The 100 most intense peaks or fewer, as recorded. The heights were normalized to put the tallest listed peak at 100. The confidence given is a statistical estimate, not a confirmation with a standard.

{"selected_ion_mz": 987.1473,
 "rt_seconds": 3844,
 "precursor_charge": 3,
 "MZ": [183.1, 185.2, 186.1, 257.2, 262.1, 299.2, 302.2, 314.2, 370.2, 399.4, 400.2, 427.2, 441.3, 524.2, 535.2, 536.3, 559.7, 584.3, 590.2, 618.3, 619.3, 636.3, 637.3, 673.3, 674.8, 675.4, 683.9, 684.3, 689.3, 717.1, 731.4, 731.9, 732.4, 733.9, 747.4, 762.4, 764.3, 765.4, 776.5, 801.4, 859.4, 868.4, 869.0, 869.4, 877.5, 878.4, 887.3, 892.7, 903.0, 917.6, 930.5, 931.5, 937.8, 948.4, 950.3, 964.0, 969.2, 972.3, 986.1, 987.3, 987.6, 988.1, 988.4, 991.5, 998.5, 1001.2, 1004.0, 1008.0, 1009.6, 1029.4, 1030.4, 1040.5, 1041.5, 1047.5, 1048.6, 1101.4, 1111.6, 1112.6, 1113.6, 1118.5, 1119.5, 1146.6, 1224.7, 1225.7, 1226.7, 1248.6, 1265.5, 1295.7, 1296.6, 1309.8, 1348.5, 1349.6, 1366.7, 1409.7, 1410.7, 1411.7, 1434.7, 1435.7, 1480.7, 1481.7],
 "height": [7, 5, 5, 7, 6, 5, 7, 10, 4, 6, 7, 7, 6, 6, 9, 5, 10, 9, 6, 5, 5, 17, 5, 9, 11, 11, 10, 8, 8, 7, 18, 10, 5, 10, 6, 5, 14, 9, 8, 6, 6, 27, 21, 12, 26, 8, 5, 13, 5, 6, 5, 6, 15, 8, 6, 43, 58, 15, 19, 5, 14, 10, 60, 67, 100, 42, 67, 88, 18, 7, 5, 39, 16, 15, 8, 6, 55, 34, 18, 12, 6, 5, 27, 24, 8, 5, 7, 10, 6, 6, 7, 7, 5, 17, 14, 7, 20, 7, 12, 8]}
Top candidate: EAGC[Carbamidomethyl]TATQEVAFTLANAIAYIQTC[Carbamidomethyl]LDK (99%)
Chemical formula: C127H203N33O44S2 | Monoisotopic mass: 2958.4103 Da | Precursor mass error: +3.3 ppm | Share of listed intensity explained: 35% | Bond coverage: 17 of 26 | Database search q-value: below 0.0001 | Taxon: Nitrosopumilus maritimus | Neutral mass: 2958.420 Da | Residues whose order the peaks leave open: E1-A6, T7-E9, C24-L25, D26-K27
Peak assignments: 183.1 = b(2)-H2O | 262.1 = y(2) | 400.2 = b(4)-H2O | 535.2 = y(4) | 590.2 = b(6) | 618.3 = y(5)-H2O | 636.3 = y(5) | 637.3 = y(5)+i | 673.3 = b(7)-H2O | 674.8 = b(13)-H2O²⁺ | 683.9 = b(13)²⁺ | 731.4 = b(14)-H2O²⁺ | 747.4 = y(6)-NH3 | 764.3 = y(6) | 801.4 = b(8)-H2O | 868.4 = b(17)²⁺ | 877.5 = y(7) | 878.4 = y(7)+i | 930.5 = b(9)-H2O | 948.4 = b(9) | 1029.4 = b(10)-H2O | 1040.5 = y(8) | 1041.5 = y(8)+i | 1047.5 = b(10) | 1048.6 = b(10)+i | 1111.6 = y(9) | 1112.6 = y(9)+i | 1118.5 = b(11) | 1119.5 = b(11)+i | 1224.7 = y(10) | 1225.7 = y(10)+i | 1248.6 = b(12)-NH3 | 1265.5 = b(12) | 1295.7 = y(11) | 1296.6 = y(11)+i | 1366.7 = b(13) | 1409.7 = y(12) | 1410.7 = y(12)+i | 1480.7 = y(13) | 1481.7 = y(13)+i

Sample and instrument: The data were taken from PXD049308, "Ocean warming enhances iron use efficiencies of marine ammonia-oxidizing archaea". Sample from Nitrosopumilus maritimus SCM1. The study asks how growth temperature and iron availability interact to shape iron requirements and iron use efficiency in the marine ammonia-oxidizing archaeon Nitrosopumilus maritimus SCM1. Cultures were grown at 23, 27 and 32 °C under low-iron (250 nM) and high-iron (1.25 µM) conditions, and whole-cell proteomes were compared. Digestion enzyme: trypsin. Data were collected on Orbitrap Fusion. The fragment scans are low resolution (about ±0.5 m/z).